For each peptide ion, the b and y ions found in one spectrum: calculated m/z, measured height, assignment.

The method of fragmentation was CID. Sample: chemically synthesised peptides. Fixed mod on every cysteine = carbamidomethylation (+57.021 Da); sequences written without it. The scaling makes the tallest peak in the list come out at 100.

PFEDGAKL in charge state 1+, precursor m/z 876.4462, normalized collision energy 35
779.393, 7 [y7]; 745.352, 100 [b7]; 632.325, 11 [y6]; 617.257, 72 [b6]; 546.219, 5 [b5]; 503.282, 17 [y5]; 489.198, 54 [b4]; 388.255, 25 [y4]; 374.171, 30 [b3]; 260.197, 2 [y2]

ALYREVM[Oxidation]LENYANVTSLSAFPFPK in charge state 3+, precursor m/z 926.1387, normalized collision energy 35
1682.821, 2 [b14]; 1469.709, 6 [b12]; 1398.672, 4 [b11]; 1378.737, 10 [y13]; 1315.652, 10 [b23^2+]; 1307.699, 13 [y12]; 1296.644, 10 [y22^2+]; 1267.125, 19 [b22^2+]; 1235.609, 8 [b10]; 1215.112, 2 [y21^2+]
1193.656, 15 [y11]; 1145.065, 62 [b20^2+]; 1137.062, 13 [y20^2+]; 1121.566, 17 [b9]; 1094.588, 56 [y10]; 1072.540, 27 [y19^2+]; 1071.530, 33 [b19^2+]; 1036.012, 13 [b18^2+]; 1023.006, 6 [y18^2+]; 993.540, 44 [y9]
992.523, 35 [b8]; 949.488, 4 [y17^2+]; 935.954, 4 [b16^2+]; 906.508, 35 [y8]; 892.946, 38 [y16^2+]; 879.439, 17 [b7]; 841.914, 100 [b14^2+]; 828.425, 10 [y15^2+]; 793.424, 63 [y7]; 792.380, 27 [b13^2+]
771.404, 8 [y14^2+]; 735.358, 13 [b12^2+]; 732.404, 8 [b6]; 706.392, 31 [y6]; 699.840, 12 [b11^2+]; 689.872, 6 [y13^2+]; 654.353, 4 [y12^2+]; 635.355, 52 [y5]; 633.336, 6 [b5]; 618.308, 8 [b10^2+]
597.332, 6 [y11^2+]; 561.287, 4 [b9^2+]; 547.798, 4 [y10^2+]; 504.293, 6 [b4]; 496.765, 6 [b8^2+]; 488.287, 29 [y4]; 453.758, 4 [y8^2+]; 440.223, 4 [b7^2+]; 397.216, 2 [y7^2+]; 391.234, 6 [y3]

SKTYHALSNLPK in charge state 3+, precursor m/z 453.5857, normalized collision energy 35
1002.500, 1 [b9]; 879.505, 3 [y8]; 801.425, 1 [b7]; 742.446, 36 [y7]; 688.341, 5 [b6]; 671.409, 43 [y6]; 636.359, 8 [y11^2+]; 617.304, 14 [b5]; 606.822, 4 [b11^2+]; 572.311, 100 [y10^2+]
558.325, 82 [y5]; 521.788, 20 [y9^2+]; 501.754, 12 [b9^2+]; 480.245, 4 [b4]; 471.293, 6 [y4]; 444.732, 52 [b8^2+]; 440.256, 39 [y8^2+]; 401.216, 15 [b7^2+]; 371.727, 8 [y7^2+]; 357.250, 6 [y3]
344.674, 24 [b6^2+]; 336.208, 21 [y6^2+]; 317.182, 3 [b3]; 309.156, 37 [b5^2+]; 279.666, 2 [y5^2+]; 244.166, 17 [y2]; 216.134, 14 [b2]; 147.113, 1 [y1]

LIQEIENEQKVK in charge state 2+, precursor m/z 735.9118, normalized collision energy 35
1324.711, 33 [b11]; 1244.648, 31 [y10]; 1225.642, 7 [b10]; 1116.589, 58 [y9]; 1097.547, 11 [b9]; 987.547, 64 [y8]; 969.489, 16 [b8]; 874.463, 93 [y7]; 840.446, 4 [b7]; 745.420, 47 [y6]
726.403, 7 [b6]; 679.370, 36 [y11^2+]; 631.377, 11 [y5]; 622.828, 100 [y10^2+]; 597.361, 18 [b5]; 558.798, 4 [y9^2+]; 502.335, 18 [y4]; 494.277, 4 [y8^2+]; 484.277, 38 [b4]; 437.735, 2 [y7^2+]
374.276, 9 [y3]; 355.234, 16 [b3]; 246.181, 7 [y2]; 227.175, 4 [b2]

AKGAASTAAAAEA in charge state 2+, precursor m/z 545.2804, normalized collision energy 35
1000.506, 2 [b12]; 890.421, 3 [y11]; 871.463, 58 [b11]; 800.426, 35 [b10]; 762.363, 4 [y9]; 729.389, 23 [b9]; 691.326, 6 [y8]; 658.352, 13 [b8]; 604.294, 3 [y7]; 587.315, 7 [b7]
509.762, 3 [y12^2+]; 503.246, 6 [y6]; 500.757, 100 [b12^2+]; 486.267, 20 [b6]; 436.235, 9 [b11^2+]; 432.209, 7 [y5]; 400.717, 9 [b10^2+]; 399.235, 9 [b5]; 365.198, 1 [b9^2+]; 361.172, 6 [y4]
328.198, 4 [b4]; 290.135, 7 [y3]; 219.098, 9 [y2]; 200.139, 3 [b2]

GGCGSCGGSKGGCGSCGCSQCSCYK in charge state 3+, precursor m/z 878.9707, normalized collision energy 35
1543.514, 2 [b17]; 1453.496, 3 [y12]; 1396.475, 8 [y11]; 1326.462, 13 [b15]; 1309.443, 14 [y10]; 1260.931, 4 [y23^2+]; 1244.900, 7 [b24^2+]; 1239.430, 4 [b14]; 1182.408, 52 [b13]; 1180.916, 100 [y22^2+]
1152.405, 46 [y21^2+]; 1149.412, 33 [y9]; 1108.889, 71 [y20^2+]; 1092.391, 22 [y8]; 1083.353, 7 [b22^2+]; 1039.837, 10 [b21^2+]; 1028.874, 79 [y19^2+]; 1022.378, 12 [b12]; 1000.363, 29 [y18^2+]; 971.852, 20 [y17^2+]
965.356, 7 [b11]; 959.821, 16 [b20^2+]; 932.360, 44 [y7]; 928.336, 14 [y16^2+]; 908.335, 16 [b10]; 895.792, 1 [b19^2+]; 864.289, 27 [y15^2+]; 852.276, 28 [b18^2+]; 845.328, 28 [y6]; 835.778, 50 [y14^2+]
807.267, 8 [y13^2+]; 780.240, 18 [b9]; 772.261, 11 [b17^2+]; 743.750, 6 [b16^2+]; 727.252, 18 [y12^2+]; 717.269, 55 [y5]; 698.741, 7 [y11^2+]; 693.208, 3 [b8]; 663.735, 6 [b15^2+]; 655.225, 26 [y10^2+]
636.186, 5 [b7]; 579.165, 5 [b6]; 575.210, 1 [y9^2+]; 557.239, 38 [y4]; 470.207, 20 [y3]; 454.671, 1 [b10^2+]; 419.134, 8 [b5]; 332.102, 2 [b4]; 310.176, 6 [y2]; 275.081, 9 [b3]

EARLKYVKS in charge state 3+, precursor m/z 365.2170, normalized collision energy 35
496.277, 56 [y4]; 494.801, 100 [b8^2+]; 470.272, 38 [b4]; 447.282, 12 [y7^2+]; 430.753, 12 [b7^2+]; 357.188, 12 [b3]; 333.213, 19 [y3]; 312.689, 19 [y5^2+]; 248.642, 38 [y4^2+]; 201.087, 12 [b2]

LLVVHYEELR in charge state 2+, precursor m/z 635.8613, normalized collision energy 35
1096.604, 5 [b9]; 1044.547, 19 [y8]; 983.520, 38 [b8]; 945.479, 56 [y7]; 854.477, 7 [b7]; 846.410, 100 [y6]; 725.434, 11 [b6]; 709.352, 61 [y5]; 579.319, 24 [y9^2+]; 562.371, 27 [b5]
548.805, 2 [b9^2+]; 546.288, 19 [y4]; 522.777, 66 [y8^2+]; 492.263, 2 [b8^2+]; 473.243, 23 [y7^2+]; 425.312, 6 [b4]; 423.709, 39 [y6^2+]; 417.246, 7 [y3]; 326.244, 28 [b3]; 288.203, 37 [y2]
281.689, 6 [b5^2+]; 227.175, 24 [b2]

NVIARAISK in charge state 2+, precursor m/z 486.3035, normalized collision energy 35
825.494, 19 [b8]; 758.488, 100 [y7]; 738.462, 43 [b7]; 645.404, 41 [y6]; 625.378, 4 [b6]; 574.367, 6 [y5]; 554.341, 3 [b5]; 429.282, 11 [y8^2+]; 418.266, 3 [y4]; 379.748, 43 [y7^2+]
347.229, 2 [y3]; 327.203, 10 [b3]; 234.145, 16 [y2]; 214.119, 21 [b2]; 147.113, 3 [y1]

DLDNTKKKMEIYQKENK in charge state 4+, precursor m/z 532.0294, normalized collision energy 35
809.415, 2 [y6]; 804.409, 2 [b13^2+]; 740.379, 3 [b12^2+]; 719.890, 1 [y11^2+]; 670.694, 3 [y16^3+]; 660.335, 6 [b16^3+]; 658.848, 2 [b11^2+]; 655.842, 3 [y10^2+]; 646.352, 2 [y5]; 633.000, 100 [y15^3+]
622.321, 10 [b15^3+]; 602.306, 2 [b10^2+]; 594.657, 16 [y14^3+]; 591.795, 5 [y9^2+]; 579.306, 1 [b14^3+]; 556.643, 2 [y13^3+]; 522.961, 13 [y12^3+]; 518.293, 4 [y4]; 493.922, 2 [b12^3+]; 480.262, 2 [y11^3+]
472.264, 3 [b8^2+]; 461.753, 5 [y7^2+]; 437.564, 3 [y10^3+]; 405.211, 1 [y6^2+]; 390.198, 1 [y3]; 261.156, 4 [y2]; 229.118, 3 [b2]

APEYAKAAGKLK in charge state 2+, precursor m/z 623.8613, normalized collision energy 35
1100.610, 33 [b11]; 1078.625, 22 [y10]; 987.526, 23 [b10]; 949.583, 52 [y9]; 859.431, 8 [b9]; 802.409, 20 [b8]; 786.520, 47 [y8]; 731.372, 14 [b7]; 715.482, 44 [y7]; 660.335, 14 [b6]
588.343, 100 [y11^2+]; 587.388, 62 [y6]; 550.809, 51 [b11^2+]; 539.816, 36 [y10^2+]; 532.240, 22 [b5]; 516.350, 23 [y5]; 494.267, 12 [b10^2+]; 475.295, 20 [y9^2+]; 461.203, 15 [b4]; 445.313, 17 [y4]
430.219, 1 [b9^2+]; 393.763, 3 [y8^2+]; 388.292, 5 [y3]; 358.245, 1 [y7^2+]; 298.140, 15 [b3]; 294.197, 2 [y6^2+]; 260.197, 12 [y2]